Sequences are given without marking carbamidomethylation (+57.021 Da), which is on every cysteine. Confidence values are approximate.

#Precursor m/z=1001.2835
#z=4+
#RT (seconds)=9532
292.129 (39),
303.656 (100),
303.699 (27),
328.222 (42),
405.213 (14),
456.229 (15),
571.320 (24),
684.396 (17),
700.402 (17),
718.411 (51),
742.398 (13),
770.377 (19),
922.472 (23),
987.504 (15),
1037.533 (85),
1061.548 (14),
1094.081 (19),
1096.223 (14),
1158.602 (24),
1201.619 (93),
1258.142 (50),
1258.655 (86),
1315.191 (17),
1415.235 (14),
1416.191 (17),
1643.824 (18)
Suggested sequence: TLIYQVPGGMLSNLLSQLTEQGLANRYEEVLAEVPR
Estimated confidence: 90%
Chemical formula: C177H289N47O56S; Bond coverage: 10 of 35; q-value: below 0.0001; Protein match: Oxaloacetate decarboxylase subunit alpha (IGS65_003125, A0AAX1K426); Position in protein: 294-329; Species: Streptococcus mutans; Measured neutral mass: 4001.105 Da
Peak assignments: 1201.619 (y_21++), 1258.655 (y_22++ iso1), 1037.533 (y_18++), 718.411 (b_6), 1258.142 (y_22++), 328.222 (b_3), 292.129 (int YQ), 571.320 (y_5), 922.472 (y_16++), 1094.081 (y_19++), 700.402 (b_6-H2O), 684.396 (y_6), 456.229 (int PGGML), 1415.235 (y_25++), 405.213 (int IYQ)

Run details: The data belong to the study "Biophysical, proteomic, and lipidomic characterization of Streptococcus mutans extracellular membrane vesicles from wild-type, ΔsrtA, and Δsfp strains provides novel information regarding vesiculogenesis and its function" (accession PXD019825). The sample is from Streptococcus mutans serotype C. Streptococcus mutans wild type and deletion mutants of sortase A and the 4'-phosphopantetheinyl transferase Sfp were compared. These runs are the proteomes of cytoplasmic membrane preparations from each strain. The design tests how the gene deletions change the membrane proteome. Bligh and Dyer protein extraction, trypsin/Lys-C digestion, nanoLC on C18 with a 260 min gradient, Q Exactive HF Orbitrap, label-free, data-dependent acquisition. Recorded for this sample: material: cytoplasmic membrane; medium: Terleckyj defined medium; genotype: wild type. The digesting enzyme was trypsin. The instrument was Q Exactive HF.